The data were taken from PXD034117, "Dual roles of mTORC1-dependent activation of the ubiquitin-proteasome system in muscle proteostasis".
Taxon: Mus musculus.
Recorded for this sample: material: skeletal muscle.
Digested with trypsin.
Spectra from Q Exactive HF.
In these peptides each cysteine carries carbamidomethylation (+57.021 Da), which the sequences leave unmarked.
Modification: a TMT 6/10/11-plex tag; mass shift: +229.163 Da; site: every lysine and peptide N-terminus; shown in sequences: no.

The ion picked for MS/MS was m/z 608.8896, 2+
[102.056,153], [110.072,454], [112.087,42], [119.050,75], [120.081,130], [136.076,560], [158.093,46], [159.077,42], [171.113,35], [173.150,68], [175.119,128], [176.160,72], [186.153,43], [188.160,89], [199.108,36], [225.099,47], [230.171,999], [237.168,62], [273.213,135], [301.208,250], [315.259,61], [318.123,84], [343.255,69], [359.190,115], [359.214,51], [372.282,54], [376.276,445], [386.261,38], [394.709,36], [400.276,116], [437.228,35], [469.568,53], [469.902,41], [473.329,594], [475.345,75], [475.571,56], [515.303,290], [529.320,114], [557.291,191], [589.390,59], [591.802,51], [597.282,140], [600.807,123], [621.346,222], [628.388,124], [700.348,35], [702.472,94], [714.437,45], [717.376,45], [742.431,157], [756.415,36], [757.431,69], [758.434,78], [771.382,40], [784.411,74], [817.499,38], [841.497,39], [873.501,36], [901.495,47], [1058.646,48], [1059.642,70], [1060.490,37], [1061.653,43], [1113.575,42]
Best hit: AVDLNVK [0.99]
Modified residues: only the fixed ones; Precursor mass error: +4.4 ppm; Share of listed intensity explained: 38%; Order taken from the database: none
Explained peaks:
[102.056,153] = none, [110.072,454] = none, [112.087,42] = none, [119.050,75] = none, [120.081,130] = none, [136.076,560] = none, [158.093,46] = none, [159.077,42] = none, [171.113,35] = none, [173.150,68] = none, [175.119,128] = none, [176.160,72] = none, [186.153,43] = none, [188.160,89] = none, [199.108,36] = none, [225.099,47] = none, [230.171,999] = whole tag, [237.168,62] = none, [273.213,135] = a(1), [301.208,250] = b(1), [315.259,61] = none, [318.123,84] = none, [343.255,69] = none, [359.190,115] = none, [359.214,51] = none, [372.282,54] = a(2), [376.276,445] = y(1), [386.261,38] = none, [394.709,36] = none, [400.276,116] = b(2), [437.228,35] = none, [469.568,53] = none, [469.902,41] = none, [473.329,594] = none, [475.345,75] = y(2), [475.571,56] = none, [515.303,290] = b(3), [529.320,114] = none, [557.291,191] = none, [589.390,59] = y(3), [591.802,51] = none, [597.282,140] = none, [600.807,123] = none, [621.346,222] = none, [628.388,124] = b(4), [700.348,35] = none, [702.472,94] = y(4), [714.437,45] = a(5), [717.376,45] = none, [742.431,157] = b(5), [756.415,36] = none, [757.431,69] = none, [758.434,78] = none, [771.382,40] = none, [784.411,74] = none, [817.499,38] = y(5), [841.497,39] = b(6), [873.501,36] = none, [901.495,47] = none, [1058.646,48] = none, [1059.642,70] = none, [1060.490,37] = none, [1061.653,43] = none, [1113.575,42] = none